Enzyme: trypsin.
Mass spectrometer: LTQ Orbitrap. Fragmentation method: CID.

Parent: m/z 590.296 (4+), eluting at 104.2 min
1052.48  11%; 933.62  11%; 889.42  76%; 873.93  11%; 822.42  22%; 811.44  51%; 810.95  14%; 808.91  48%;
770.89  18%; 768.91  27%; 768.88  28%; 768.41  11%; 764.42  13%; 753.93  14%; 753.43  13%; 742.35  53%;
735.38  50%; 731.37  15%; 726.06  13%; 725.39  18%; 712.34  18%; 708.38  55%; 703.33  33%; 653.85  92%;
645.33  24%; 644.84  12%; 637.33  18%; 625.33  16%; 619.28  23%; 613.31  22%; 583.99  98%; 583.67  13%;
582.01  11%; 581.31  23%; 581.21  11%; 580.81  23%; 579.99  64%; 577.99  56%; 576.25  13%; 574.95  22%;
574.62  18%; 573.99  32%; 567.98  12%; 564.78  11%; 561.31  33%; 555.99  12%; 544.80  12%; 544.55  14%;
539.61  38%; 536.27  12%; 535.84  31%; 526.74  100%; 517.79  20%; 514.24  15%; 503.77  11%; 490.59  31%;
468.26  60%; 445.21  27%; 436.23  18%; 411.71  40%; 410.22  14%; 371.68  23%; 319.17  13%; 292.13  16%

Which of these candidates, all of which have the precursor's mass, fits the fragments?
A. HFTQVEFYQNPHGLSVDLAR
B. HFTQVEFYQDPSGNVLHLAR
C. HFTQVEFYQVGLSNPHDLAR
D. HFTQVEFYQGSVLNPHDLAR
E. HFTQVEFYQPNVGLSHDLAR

Selected: D, HFTQVEFYQGSVLNPHDLAR. Matched b and y ion counts: 14 for A, 14 for B, 18 for C, 23 for D and 15 for E.

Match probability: 99%
Explained peaks:
708.38  y6
822.42  y7
411.71  y7²⁺
468.26  y8²⁺
517.79  y9²⁺
561.31  y10²⁺
653.85  y12²⁺
436.23  y12³⁺
735.38  y13²⁺
490.59  y13³⁺
808.91  y14²⁺
539.61  y14³⁺
514.24  b4
613.31  b5
742.35  b6
371.68  b6²⁺
889.42  b7
445.21  b7²⁺
1052.48  b8
526.74  b8²⁺
619.28  b10²⁺
712.34  b12²⁺
768.88  b13²⁺
580.81  y11-H2O²⁺
644.84  y12-H2O²⁺
645.33  y12-NH3²⁺
703.33  b12-H2O²⁺
292.13  internal YQ
581.31  y11-H2O²⁺ isotope